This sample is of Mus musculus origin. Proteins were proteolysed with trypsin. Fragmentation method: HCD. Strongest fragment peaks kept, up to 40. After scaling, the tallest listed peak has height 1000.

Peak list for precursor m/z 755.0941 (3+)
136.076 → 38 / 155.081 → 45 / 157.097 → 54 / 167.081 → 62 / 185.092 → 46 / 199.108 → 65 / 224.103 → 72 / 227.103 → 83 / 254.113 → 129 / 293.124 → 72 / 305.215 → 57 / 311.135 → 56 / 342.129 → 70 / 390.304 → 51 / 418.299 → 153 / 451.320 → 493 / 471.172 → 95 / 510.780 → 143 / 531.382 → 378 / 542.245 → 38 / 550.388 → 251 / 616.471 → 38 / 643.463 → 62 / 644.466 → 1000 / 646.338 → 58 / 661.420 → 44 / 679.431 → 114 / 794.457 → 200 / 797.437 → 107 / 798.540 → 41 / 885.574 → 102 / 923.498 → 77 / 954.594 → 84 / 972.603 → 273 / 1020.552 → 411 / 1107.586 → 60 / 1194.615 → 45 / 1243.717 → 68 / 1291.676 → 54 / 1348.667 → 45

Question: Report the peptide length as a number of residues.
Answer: Residues: 16.

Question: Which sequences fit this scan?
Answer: (tmtpro)-LLLPGSSPSSPEDEVK(tmtpro)
Confidence in the match: very strong

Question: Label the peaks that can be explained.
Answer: 644.466 = b3, 451.320 = y1, 1020.552 = y6, 531.382 = b2, 972.603 = b7, 550.388 = y2, 794.457 = y4, 418.299 = b1, 510.780 = y6²⁺, 679.431 = y3, 885.574 = b6, 471.172 = internal PEDE, 954.594 = b7-H2O, 227.103 = internal PE, 923.498 = y5, 342.129 = internal PED, 1243.717 = b10, 199.108 = internal PE-CO, 167.081 = internal SP-H2O, 1107.586 = y7, 646.338 = y9²⁺, 305.215 = whole tag, 157.097 = internal SP-CO, 1291.676 = y9, 390.304 = a1, 185.092 = internal SP, 1194.615 = y8, 155.081 = internal PG, 661.420 = y3-H2O, 798.540 = b5, 616.471 = a3